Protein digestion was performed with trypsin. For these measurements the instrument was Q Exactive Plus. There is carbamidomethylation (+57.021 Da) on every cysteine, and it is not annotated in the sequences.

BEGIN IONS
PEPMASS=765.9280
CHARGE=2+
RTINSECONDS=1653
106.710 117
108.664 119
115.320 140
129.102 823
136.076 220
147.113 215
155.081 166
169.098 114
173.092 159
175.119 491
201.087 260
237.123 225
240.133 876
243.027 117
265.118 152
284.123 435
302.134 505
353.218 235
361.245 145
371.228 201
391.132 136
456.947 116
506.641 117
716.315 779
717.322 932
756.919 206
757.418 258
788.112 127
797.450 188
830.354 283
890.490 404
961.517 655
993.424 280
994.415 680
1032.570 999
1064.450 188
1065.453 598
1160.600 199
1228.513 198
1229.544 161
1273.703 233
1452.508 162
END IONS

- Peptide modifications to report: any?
  Nope.

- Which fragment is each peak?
  129.102 (y1-H2O+), 147.113 (y1+), 240.133 (b2-H2O+), 353.218 (b3-H2O+), 361.245 (y3+), 371.228 (b3+), 756.919 (p-H2O++), 757.418 (p-NH3++), 890.490 (y9+), 961.517 (y10+), 1032.570 (y11+), 1273.703 (y13+)

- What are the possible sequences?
  EKLQAAGNVTSATLK, 0.99